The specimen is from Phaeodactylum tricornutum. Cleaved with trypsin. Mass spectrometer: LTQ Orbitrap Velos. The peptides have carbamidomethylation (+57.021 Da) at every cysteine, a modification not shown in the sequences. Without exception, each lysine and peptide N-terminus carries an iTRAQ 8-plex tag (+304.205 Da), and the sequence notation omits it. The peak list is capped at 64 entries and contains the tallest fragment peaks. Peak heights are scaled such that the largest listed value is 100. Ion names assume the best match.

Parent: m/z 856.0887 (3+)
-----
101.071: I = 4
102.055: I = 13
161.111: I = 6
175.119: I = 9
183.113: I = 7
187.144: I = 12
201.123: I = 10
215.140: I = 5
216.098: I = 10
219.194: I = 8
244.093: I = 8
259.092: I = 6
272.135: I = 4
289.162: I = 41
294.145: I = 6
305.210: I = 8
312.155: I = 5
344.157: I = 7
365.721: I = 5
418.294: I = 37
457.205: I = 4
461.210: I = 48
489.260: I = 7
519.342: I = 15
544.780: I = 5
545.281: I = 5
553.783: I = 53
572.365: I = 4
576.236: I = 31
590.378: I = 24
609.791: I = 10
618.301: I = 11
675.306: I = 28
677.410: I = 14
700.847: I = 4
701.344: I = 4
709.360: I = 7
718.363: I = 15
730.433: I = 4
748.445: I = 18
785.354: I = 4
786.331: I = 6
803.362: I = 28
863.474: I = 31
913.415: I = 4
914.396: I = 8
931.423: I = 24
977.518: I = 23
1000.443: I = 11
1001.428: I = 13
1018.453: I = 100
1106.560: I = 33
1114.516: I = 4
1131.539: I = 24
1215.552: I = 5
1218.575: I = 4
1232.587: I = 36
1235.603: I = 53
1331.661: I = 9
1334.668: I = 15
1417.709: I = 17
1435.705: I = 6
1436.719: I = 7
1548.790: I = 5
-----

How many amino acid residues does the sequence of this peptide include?
21 residues long.

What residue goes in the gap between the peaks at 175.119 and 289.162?
gap=114.043; residue=asparagine (N); residue mass=114.043

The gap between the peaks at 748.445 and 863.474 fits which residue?
The difference is 115.029, which corresponds to aspartate (D), residue mass 115.027.

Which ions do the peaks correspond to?
y1 +R = 175.119, y2 +N = 289.162, y4 +GD = 461.210, y5 +D = 576.236, y6 +V = 675.306, y7 +Q = 803.362, y8 +Q = 931.423, y9 +S = 1018.453, y10 +I = 1131.539, y11 +T = 1232.587, y12 +V = 1331.661, b1 +L = 418.294, b2 +T = 519.342, b3 +A = 590.378, b4 +S = 677.410, b5 +A = 748.445, b6 +D = 863.474, b7 +N = 977.518, b8 +Q[+0.9840] = 1106.560, b9 +E = 1235.603, b10 +V = 1334.668, b11 +T = 1435.705, b12 +I = 1548.790, y2-NH3 = 272.135, y7-H2O = 785.354, y7-NH3 = 786.331, y8-H2O = 913.415, y8-NH3 = 914.396, y8-H2O^2 = 457.205, y9-H2O = 1000.443, y9-NH3 = 1001.428, y10-NH3 = 1114.516, y11-NH3 = 1215.552, b3-H2O = 572.365, b5-H2O = 730.433, b9-NH3 = 1218.575, b11-H2O = 1417.709, internal VT-H2O = 183.113, internal TI-CO = 187.144, internal VT = 201.123, internal TI = 215.140, internal SQ = 216.098, internal NQ[+0.9840] = 244.093, internal Q[+0.9840]E = 259.092, internal SQQ = 344.157, imm. Q = 101.071, imm. E = 102.055, whole tag = 305.210, b11 isotope = 1436.719

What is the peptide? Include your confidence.
LTASADNQ[+0.9840]EVTISQQVDGDNR
Estimated confidence: 99%

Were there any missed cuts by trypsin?
It has none.

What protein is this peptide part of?
Gfo/Idh/MocA-like oxidoreductase N-terminal domain-containing protein (PHATRDRAFT_49287, B7GA38), residues 173 to 193; number of other genes with the same peptide: 1.